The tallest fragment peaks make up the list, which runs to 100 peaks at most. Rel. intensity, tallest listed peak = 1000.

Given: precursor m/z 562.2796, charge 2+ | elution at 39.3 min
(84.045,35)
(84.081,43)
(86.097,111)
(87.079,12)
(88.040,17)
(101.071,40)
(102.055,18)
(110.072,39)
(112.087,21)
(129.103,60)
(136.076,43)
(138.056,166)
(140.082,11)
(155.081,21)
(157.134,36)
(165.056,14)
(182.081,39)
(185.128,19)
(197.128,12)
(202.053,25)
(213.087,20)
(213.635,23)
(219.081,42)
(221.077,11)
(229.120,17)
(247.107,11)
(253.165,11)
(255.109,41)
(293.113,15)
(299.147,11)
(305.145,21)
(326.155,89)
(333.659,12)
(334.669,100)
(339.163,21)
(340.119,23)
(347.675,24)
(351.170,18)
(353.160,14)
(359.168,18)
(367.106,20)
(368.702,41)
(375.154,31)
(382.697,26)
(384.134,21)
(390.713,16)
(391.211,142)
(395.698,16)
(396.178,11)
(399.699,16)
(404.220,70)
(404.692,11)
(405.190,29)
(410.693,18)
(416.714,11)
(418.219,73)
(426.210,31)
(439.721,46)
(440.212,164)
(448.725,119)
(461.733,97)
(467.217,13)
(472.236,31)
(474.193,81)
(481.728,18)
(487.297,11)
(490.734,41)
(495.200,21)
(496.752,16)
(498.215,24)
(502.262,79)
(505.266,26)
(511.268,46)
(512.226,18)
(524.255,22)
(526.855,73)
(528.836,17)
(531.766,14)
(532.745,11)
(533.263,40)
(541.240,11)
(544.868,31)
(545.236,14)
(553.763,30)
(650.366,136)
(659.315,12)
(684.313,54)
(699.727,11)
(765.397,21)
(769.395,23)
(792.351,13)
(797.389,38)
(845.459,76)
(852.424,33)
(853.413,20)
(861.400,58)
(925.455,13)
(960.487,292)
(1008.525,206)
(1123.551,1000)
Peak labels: imm Q-NH3 at 84.05, imm L/I at 86.10, a1+ at 88.04, imm Q at 101.07, imm R-NH3 at 112.09, imm Y at 136.08, y1+ at 182.08, b2-NH3+ at 255.11, y2-NH3+ at 293.11, b6++ at 351.17, b3+ at 359.17, b4+ at 474.19, b5+ at 545.24, precursor-NH3++ at 553.76, y5+ at 650.37, b6-NH3+ at 684.31, y6+ at 765.40, b7-NH3+ at 797.39, y7+ at 852.42, b8-NH3+ at 925.46, y8+ at 1008.53, precursor+ at 1123.55
Possible identities:
1) DRSDARLQY	0.99
Modifications: none; Elemental formula: C46H74N16O17; Theoretical neutral mass: 1122.5418 Da; Intensity explained: 40%; Bond coverage: 7 of 8; Source protein: Gamma-secretase subunit APH-1A (APH1A, Q96BI3); Protein's organism: Homo sapiens; Neutral mass: 1122.545 Da; Order not fixed by the main ion series: L7-Q8

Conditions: organism=Homo sapiens. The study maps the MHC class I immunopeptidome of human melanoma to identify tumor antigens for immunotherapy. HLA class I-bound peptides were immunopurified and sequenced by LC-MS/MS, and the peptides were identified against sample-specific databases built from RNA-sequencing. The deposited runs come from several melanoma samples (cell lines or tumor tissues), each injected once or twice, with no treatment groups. The sample: extract: MHC class I immunoprecipitated peptides. A protease was not used on the sample before the peptides were measured. The instrument was orbitrap.